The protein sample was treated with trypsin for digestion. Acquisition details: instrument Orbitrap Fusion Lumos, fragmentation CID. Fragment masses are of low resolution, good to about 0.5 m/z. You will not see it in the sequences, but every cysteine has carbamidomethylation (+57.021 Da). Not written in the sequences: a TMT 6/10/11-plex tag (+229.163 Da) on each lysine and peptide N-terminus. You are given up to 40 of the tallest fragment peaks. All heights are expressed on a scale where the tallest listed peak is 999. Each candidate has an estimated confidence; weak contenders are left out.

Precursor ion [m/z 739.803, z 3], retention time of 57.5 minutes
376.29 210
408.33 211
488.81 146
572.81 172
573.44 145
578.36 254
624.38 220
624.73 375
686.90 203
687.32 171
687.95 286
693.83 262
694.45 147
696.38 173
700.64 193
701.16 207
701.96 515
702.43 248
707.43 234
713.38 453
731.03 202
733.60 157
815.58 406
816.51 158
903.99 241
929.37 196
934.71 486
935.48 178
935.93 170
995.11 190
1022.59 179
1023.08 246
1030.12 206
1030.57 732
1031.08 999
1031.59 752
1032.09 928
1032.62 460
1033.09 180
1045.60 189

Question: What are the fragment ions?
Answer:
| m/z | ion |
|---|---|
| 376.29 | y1+ |
| 733.60 | y2+ |
| 1045.60 | y5+ |
| 572.81 | y6++ |
| 701.96 | y8++ |
| 700.64 | b2+ |
| 815.58 | b3+ |
| 408.33 | b3++ |
| 686.90 | b8++ |
| 816.51 | b3+ isotope |

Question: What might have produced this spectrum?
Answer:
#1 LKDEEVAQLKK (99%)

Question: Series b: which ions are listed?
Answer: b2, b3 and b8.

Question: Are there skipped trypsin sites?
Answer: Cleavage was missed after K2 and K10, for a total of 2.

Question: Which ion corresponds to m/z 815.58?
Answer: The peak at m/z 815.58 is assigned to b3+, which represents the first 3 residues (LKD), charge 1+.